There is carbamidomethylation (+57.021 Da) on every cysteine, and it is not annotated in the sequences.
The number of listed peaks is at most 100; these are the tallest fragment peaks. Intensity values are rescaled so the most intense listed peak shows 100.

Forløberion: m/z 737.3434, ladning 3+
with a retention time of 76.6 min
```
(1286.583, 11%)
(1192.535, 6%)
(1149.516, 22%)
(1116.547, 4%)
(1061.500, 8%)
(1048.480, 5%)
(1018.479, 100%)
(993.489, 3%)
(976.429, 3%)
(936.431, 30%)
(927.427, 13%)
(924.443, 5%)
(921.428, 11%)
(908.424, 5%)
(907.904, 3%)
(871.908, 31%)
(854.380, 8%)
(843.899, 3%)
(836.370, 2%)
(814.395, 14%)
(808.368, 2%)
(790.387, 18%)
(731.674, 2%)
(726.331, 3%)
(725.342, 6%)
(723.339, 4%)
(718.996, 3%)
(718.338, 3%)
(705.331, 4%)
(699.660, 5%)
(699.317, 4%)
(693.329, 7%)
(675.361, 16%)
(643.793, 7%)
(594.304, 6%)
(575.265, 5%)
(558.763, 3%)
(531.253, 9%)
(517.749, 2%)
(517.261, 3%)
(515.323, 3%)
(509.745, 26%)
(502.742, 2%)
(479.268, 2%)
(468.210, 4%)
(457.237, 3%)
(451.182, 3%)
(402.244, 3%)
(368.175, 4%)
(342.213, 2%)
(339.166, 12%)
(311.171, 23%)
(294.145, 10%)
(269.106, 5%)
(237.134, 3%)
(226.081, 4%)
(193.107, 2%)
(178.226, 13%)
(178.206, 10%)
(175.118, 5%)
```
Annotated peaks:
175.118  y1 +R
402.244  y3 +NI
515.323  y4 +I
675.361  y5 +C
790.387  y6 +D
921.428  y7 +M
1018.479  y8 +P
509.745  y8^2+
1149.516  y9 +M
575.265  y9^2+
1286.583  y10 +H
643.793  y10^2+
693.329  y11^2+ +V
814.395  y12^2+ +K(gg)
871.908  y13^2+ +D
936.431  y14^2+ +E
226.081  b2 +(pyro)-QN
339.166  b3 +I
468.210  b4 +E
924.443  b7 +DK(gg)V
1061.500  b8 +H
531.253  b8^2+
1192.535  b9 +M
927.427  y14-H2O^2+
451.182  b4-NH3
311.171  a3
731.674  precursor-NH3^3+
237.134  int(VH)
269.106  int(HM)
342.213  int(K(gg)V)
368.175  int(VHM)
457.237  int(DK(gg)V)
479.268  int(K(gg)VH)
Ranking:
1) (pyro)-QNIEDK(gg)VHMPMDCINIR | 0.99
Formula: C91H148N28O30S3
Calculated monoisotopic mass: 2209.0078 Da
Precursor mass error: +0.2 ppm
Measured neutral mass: 2209.008 Da

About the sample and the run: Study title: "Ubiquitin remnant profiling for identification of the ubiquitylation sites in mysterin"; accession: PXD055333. Sample species: Homo sapiens. The sample: strain: HEK293T; material: cells; genotype: mysterin RZ finger mutant (H4509A) overexpression; extract: K-ε-GG ubiquitin remnant peptide enrichment. Digestion was done with trypsin. The spectra come from Orbitrap Fusion Lumos, and fragmentation was by HCD.